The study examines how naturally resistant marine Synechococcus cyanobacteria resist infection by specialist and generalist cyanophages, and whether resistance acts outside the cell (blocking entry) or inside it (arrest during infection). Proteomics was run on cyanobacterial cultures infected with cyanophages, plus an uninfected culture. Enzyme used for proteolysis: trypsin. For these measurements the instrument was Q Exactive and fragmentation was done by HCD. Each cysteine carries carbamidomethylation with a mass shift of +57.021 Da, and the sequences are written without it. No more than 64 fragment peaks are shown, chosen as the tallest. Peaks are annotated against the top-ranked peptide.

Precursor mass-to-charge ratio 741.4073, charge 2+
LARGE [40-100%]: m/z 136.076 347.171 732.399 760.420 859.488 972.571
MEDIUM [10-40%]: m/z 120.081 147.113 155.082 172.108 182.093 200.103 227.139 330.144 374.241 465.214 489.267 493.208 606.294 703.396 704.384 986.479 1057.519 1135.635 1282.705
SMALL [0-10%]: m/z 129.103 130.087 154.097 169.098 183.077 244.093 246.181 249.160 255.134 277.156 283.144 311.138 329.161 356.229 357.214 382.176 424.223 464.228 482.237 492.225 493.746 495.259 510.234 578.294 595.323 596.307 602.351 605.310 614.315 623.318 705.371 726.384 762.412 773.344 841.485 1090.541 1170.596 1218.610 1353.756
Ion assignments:
147.113 y1
246.181 y2
703.396 y6
760.420 y7
859.488 y8
972.571 y9
1135.635 y10
1282.705 y11
200.103 b2
347.171 b3
510.234 b4
623.318 b5
129.103 y1-H2O
130.087 y1-NH3
357.214 y3-H2O
841.485 y8-H2O
182.093 b2-H2O
183.077 b2-NH3
329.161 b3-H2O
330.144 b3-NH3
492.225 b4-H2O
493.208 b4-NH3
605.310 b5-H2O
606.294 b5-NH3
1218.610 b11-H2O
172.108 a2
482.237 a4
595.323 a5
732.399 p-H2O++
249.160 internal YL-CO
277.156 internal YL
283.144 internal FY-CO
311.138 internal FY
382.176 internal AFY
424.223 internal FYL
495.259 internal AFYL
120.081 Imm-F
136.076 Imm-Y
Proposed peptides:
  QAFYLVGNITEVK [firm]
Molecular formula: C69H108N16O20 | Monoisotopic mass: 1480.7926 Da | Bond coverage: 8 of 12 | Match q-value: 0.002 | Stretches of unproven order: Q1-A2, N8-E11